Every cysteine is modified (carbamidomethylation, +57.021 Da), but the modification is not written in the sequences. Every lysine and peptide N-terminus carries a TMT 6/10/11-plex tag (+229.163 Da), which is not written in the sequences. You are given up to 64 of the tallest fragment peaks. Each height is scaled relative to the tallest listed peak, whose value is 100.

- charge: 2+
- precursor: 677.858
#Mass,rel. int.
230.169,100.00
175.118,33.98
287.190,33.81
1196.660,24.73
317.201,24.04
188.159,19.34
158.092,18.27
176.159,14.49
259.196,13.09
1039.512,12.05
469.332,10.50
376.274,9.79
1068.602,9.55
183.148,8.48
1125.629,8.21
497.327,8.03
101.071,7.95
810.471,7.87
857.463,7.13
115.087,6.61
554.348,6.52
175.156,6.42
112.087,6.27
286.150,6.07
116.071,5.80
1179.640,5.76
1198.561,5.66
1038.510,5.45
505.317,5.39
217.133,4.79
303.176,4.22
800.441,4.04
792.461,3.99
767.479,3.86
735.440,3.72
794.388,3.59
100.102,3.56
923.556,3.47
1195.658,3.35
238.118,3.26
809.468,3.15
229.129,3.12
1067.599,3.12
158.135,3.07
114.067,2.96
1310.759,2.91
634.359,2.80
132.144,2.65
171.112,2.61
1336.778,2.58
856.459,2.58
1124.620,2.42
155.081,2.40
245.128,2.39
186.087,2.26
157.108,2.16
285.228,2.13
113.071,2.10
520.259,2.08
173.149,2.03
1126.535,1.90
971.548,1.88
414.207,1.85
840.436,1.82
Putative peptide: SPFCEEK (highly likely, 90%)
Mods: only the fixed ones | Formula: C54[13C]8H97N11[15N]2O18S | Explained intensity: 28% | Bonds covered: 5 of 6 | Source protein: Chitin-binding type-2 domain-containing protein (NEMVEDRAFT_v1g180912, A7RQV4) | Protein positions: 317-323 | Observed mass: 1353.701 Da
Marked peaks: 376.274: y1; 505.317: y2; 634.359: y3; 794.388: y4; 1038.510: y6; 317.201: b1; 230.169: cleaved tag

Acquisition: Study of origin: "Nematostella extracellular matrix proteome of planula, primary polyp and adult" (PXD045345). The sample under study is from Nematostella vectensis. Recorded for this sample: material: decellularized mesoglea (extracellular matrix). The digestion used trypsin. Run on Q Exactive.